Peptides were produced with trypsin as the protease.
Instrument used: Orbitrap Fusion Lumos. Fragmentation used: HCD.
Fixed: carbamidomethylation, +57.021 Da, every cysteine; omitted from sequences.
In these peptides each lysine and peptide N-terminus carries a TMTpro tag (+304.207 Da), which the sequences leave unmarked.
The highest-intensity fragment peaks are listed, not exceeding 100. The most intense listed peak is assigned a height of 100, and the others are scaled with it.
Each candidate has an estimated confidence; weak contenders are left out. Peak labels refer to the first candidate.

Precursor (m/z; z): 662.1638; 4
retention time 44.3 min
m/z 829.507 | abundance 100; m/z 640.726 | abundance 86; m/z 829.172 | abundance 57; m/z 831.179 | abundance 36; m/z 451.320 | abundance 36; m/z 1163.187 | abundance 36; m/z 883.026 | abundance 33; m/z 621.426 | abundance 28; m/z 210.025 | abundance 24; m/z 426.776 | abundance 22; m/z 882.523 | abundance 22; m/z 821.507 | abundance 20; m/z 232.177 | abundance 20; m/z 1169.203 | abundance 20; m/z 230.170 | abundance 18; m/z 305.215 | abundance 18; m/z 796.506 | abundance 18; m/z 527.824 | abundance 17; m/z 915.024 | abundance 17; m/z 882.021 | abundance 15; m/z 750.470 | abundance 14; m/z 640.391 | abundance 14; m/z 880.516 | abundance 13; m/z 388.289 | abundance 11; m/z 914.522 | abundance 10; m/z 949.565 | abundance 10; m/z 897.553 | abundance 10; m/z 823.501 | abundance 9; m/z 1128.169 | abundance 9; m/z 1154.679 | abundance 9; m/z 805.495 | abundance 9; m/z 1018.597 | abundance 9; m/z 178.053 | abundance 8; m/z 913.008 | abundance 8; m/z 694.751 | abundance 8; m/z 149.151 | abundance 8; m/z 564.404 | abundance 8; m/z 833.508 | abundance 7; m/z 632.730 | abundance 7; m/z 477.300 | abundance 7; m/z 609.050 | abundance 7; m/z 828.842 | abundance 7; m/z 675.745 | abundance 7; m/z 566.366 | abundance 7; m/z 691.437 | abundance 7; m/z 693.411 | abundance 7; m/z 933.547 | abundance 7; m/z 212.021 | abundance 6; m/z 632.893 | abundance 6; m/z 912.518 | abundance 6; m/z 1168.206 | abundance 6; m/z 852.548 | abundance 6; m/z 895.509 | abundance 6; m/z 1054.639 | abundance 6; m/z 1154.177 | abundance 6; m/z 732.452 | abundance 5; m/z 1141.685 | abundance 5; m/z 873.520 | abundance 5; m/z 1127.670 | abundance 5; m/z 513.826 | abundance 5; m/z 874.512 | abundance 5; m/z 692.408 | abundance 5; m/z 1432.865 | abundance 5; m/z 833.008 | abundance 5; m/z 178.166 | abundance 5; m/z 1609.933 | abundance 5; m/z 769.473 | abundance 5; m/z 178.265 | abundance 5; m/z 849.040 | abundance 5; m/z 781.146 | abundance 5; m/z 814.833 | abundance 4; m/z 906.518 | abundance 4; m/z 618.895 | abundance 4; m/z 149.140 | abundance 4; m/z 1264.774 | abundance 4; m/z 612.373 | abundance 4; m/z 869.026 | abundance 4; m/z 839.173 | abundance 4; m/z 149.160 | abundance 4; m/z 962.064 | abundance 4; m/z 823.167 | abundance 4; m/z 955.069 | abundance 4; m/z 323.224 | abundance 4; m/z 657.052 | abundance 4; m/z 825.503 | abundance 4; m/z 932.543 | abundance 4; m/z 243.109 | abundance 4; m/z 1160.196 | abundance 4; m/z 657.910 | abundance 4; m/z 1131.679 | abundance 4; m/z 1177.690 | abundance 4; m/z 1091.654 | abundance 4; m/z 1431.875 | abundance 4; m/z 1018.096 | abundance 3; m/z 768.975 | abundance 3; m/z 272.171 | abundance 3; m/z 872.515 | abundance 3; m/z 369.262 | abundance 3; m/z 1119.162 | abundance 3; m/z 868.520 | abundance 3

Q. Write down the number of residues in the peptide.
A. Its length is 13 residues.

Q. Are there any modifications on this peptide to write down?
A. No.

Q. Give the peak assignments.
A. 451.32 is y1+ | 564.40 is y2+ | 621.43 is y3+ | 750.47 is y4+ | 821.51 is y5+ | 949.57 is y6+ | 691.44 is y7++ | 796.51 is y9++ | 897.55 is y11++ | 955.07 is y12++ | 369.26 is b1++ | 852.55 is b2+ | 426.78 is b2++ | 477.30 is b3++ | 1054.64 is b4+ | 527.82 is b4++ | 1264.77 is b6+ | 632.89 is b6++ | 849.04 is b7++ | 566.37 is b7+++ | 609.05 is b8+++ | 632.73 is b9+++ | 675.75 is b10+++ | 694.75 is b11+++ | 732.45 is b12+++ | 932.54 is y6-NH3+ | 657.91 is parent-NH3++++ | 305.22 is intact tag

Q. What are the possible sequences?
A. KDTTPIKQAEGIK [99%]

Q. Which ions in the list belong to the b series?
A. b1, b2, b3, b4, b6, b7, b8, b9, b10, b11 and b12.

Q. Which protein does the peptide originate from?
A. Titin (Ttn, A2ASS6), residues 21120 to 21132.

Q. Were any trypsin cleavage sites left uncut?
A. missed=2; after K1 and K7.